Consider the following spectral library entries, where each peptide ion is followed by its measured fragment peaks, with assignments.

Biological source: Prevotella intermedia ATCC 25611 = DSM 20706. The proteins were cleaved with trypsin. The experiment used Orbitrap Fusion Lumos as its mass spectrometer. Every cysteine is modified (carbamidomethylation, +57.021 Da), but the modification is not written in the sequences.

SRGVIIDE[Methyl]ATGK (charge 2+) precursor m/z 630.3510
116.070 15
129.102 31 y1-H2O
130.086 11 y1-NH3
147.113 32 y1
159.091 20
178.247 4
186.123 14 y2-H2O
204.134 57 y2
215.139 6
227.081 4
227.114 10 b2-NH3
243.134 9
244.108 6
244.140 7 b2
259.092 4 internal DE[Methyl]
275.171 6
287.171 5 y3-H2O
305.182 54 y3
355.160 5
355.208 4
358.209 5 y4-H2O
371.216 5 b7++
376.219 13 y4
383.203 6 b4-NH3
398.146 4
400.230 6 b4
403.228 4
428.748 4
442.745 8 b8++
485.319 4 a5
501.266 8 y5-H2O
513.314 15 b5
519.277 28 y5
598.403 5 a6
599.330 4
608.339 4
612.341 6
612.836 10
621.346 31 parent-H2O++
626.398 20 b6
634.304 13 y6
730.372 16
741.424 100 b7
747.388 9 y7
771.398 4
860.473 8 y8
884.482 34 b8
900.476 5
901.480 6
920.450 5
927.524 25 a9
955.518 55 b9
1012.544 13
1016.559 8 y10
1019.520 6
1028.571 15 a10
1038.557 9 b10-H2O
1056.567 27 b10
1071.537 5
1072.543 8
1085.592 5 a11
1095.581 3 b11-H2O
1113.586 23 b11
1131.599 12
Chance of being right: 90%

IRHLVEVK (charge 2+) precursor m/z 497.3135
84.080 13 immonium K-NH3
86.096 10 immonium L/I
102.054 3 immonium E
110.071 10 immonium H
120.080 8
129.102 45 y1-H2O
130.086 24 y1-NH3
136.075 36
147.112 51 y1
166.061 4
175.119 3
211.119 5
228.145 4
228.170 6 y2-H2O
241.112 3
246.181 46 y2
251.150 4 internal HL
252.080 3
253.166 9 b2-NH3
260.197 12
269.106 11
270.192 5 b2
296.208 5
299.139 16
299.159 12
310.205 10 b5++
315.177 15
326.146 9
327.133 6
334.677 8
343.172 57
345.224 7
357.213 10 y3-H2O
360.729 7
374.727 42 b6++
406.166 4
407.251 6 b3
414.246 42
416.208 8
424.261 8 b7++
425.214 6
442.241 58
460.251 9
467.225 8
474.292 6 y4
486.267 8
488.803 6 parent-NH3++
492.340 5 a4
520.336 11 b4
589.354 4
591.409 7 a5
597.310 11
619.404 19 b5
668.348 21
720.452 11 a6
724.434 6 y6
726.415 12
731.419 4 b6-NH3
735.326 5
748.446 100 b6
819.520 11 a7
831.411 7
847.515 21 b7
865.528 4
Chance of being right: 99%